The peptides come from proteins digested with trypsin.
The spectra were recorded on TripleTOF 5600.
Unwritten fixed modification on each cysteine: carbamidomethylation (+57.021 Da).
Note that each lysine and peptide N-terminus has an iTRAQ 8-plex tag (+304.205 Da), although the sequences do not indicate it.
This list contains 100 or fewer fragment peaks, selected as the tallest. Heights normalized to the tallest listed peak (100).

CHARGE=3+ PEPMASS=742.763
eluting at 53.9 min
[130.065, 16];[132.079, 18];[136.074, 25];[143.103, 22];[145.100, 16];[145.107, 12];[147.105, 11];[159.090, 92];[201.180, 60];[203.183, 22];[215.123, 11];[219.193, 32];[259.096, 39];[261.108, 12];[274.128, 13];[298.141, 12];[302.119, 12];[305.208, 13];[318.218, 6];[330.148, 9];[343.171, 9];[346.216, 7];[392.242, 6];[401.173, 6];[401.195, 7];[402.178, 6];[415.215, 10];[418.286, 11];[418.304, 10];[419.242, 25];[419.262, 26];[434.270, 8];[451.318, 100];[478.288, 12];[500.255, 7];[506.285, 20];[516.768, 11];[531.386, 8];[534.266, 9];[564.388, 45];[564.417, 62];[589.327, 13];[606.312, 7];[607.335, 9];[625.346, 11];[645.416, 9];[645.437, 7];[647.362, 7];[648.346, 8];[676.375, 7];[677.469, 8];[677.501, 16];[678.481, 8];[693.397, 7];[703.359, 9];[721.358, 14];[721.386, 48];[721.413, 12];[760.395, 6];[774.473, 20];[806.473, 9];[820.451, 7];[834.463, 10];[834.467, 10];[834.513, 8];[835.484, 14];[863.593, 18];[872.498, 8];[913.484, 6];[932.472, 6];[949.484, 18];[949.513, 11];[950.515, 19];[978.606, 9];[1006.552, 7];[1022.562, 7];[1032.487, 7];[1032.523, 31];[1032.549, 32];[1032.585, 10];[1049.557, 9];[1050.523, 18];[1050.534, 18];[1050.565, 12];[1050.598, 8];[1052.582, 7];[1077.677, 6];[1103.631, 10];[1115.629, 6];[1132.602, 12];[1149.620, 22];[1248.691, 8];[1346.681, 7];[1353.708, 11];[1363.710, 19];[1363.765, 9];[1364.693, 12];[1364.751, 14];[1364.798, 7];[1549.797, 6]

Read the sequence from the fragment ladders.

Precursor: m/z 742.763; charge: 3+; neutral mass: 2225.267 Da.

y ions in order from the C-terminus, measured from water plus a proton (19.018):
y1 451.318: +432.300 = K(+304.21)
y2 564.417: +113.099 = L/I
y3 677.501: +113.084 = L/I
y5 978.606: +301.105 = perhaps D + W (order unknown)
y6 1077.677: +99.071 = V
What is left from the last y ion to MH+: 1148.60 = a gap that this step does not resolve

b ladder as read from the N-terminus, with a proton (1.007) as the base:
b1 419.262: +418.255 = N with the terminal +304.21
b2 506.285: +87.023 = S
b3 607.335: +101.050 = T
b4 721.386: +114.051 = N
b5 834.463: +113.077 = L/I
b6 949.484: +115.021 = D
b7 1050.534: +101.050 = T
b8 1149.620: +99.086 = V
b9 1248.691: +99.071 = V
b10 1363.710: +115.019 = D
b11 1549.797: +186.087 = W
What is left from the last b ion to MH+ less water: 658.47 = a gap that this step does not resolve

Peptide match NSTNIDTVVDWLIK; calc. mass 2225.252 Da. The steps do not tell L from I, so the letters chosen there are not shown by the ladders.

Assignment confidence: 0.99
What each peak is: 451.318: y1, 159.090: imm. W, 564.417: y2, 721.386: b4, 1032.523: b7-H2O, 419.262: b1, 1149.620: b8, 506.285: b2, 1363.710: b10, 949.484: b6, 1050.534: b7, 677.501: y3, 589.327: b3-H2O, 478.288: a2, 1132.602: b8-NH3, 834.463: b5, 978.606: y5, 703.359: b4-H2O, 607.335: b3, 806.473: a5, 1248.691: b9, 500.255: int(VVDW), 1346.681: b10-NH3, 1549.797: b11, 1077.677: y6, 932.472: b6-NH3